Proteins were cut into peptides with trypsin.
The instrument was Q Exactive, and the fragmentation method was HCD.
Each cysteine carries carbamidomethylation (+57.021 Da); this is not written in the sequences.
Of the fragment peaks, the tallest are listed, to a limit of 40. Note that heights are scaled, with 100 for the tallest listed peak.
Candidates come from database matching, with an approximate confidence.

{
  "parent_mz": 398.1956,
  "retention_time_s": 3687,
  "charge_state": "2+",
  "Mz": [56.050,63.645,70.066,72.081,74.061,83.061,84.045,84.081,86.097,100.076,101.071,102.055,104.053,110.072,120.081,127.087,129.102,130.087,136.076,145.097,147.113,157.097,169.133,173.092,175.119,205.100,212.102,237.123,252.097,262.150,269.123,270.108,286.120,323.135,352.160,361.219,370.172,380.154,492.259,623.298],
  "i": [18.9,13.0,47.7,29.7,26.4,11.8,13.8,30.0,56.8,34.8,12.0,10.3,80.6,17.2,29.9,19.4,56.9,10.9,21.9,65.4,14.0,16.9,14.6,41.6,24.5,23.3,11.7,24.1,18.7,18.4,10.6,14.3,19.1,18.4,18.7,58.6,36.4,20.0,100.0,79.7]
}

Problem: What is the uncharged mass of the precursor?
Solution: In daltons, 794.377, from (m/z − 1.00728) × 2.

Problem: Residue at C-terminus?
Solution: That is arginine (R).

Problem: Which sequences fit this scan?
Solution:
1) ATMMVSR	high

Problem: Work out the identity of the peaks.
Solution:
y1 175.119
y2 262.150
y3 361.219
y4 492.259
y5 623.298
b2 173.092
b3-H2O 286.120
a2 145.097
immonium V 72.081
immonium T 74.061
immonium M 104.053